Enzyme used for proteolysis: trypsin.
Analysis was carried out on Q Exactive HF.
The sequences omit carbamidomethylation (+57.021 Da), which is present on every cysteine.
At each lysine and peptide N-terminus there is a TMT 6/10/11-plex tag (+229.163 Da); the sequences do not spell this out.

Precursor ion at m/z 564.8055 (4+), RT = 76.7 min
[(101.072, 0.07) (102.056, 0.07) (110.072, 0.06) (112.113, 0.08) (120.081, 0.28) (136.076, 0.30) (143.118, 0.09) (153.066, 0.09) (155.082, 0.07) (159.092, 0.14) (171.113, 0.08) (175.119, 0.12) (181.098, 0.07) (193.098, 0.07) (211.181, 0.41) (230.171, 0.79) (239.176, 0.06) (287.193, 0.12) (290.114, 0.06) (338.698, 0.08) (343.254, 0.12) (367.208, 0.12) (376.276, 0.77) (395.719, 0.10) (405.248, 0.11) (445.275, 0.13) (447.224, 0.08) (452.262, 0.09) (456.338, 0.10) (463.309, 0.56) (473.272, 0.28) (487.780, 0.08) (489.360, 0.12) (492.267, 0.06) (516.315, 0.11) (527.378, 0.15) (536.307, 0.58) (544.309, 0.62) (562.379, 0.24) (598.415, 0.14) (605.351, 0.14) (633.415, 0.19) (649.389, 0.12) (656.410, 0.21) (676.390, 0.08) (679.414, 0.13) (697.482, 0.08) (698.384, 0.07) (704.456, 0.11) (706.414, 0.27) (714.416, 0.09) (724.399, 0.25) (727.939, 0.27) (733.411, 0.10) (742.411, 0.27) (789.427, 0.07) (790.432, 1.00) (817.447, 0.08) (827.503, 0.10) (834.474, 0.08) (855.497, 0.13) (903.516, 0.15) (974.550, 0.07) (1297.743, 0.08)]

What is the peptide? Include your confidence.
  GWAPTLIGYSM[Oxidation]QGLCK - 99%

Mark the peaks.
y(1) 376.276 | y(2) 536.307 | y(3) 649.389 | y(4) 706.414 | y(5) 834.474 | b(1) 287.193 | b(2) 473.272 | b(3) 544.309 | b(5) 742.411 | b(6) 855.497 | y(5)-NH3 817.447 | b(5)-H2O 724.399 | a(2) 445.275 | a(3) 516.315 | a(5) 714.416 | a(6) 827.503 | Q immonium 101.072 | Y immonium 136.076 | W immonium 159.092 | tag ion 230.171

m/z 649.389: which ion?
Identity of m/z 649.389: y(3) - the last 3 residues (LCK), charge 1+.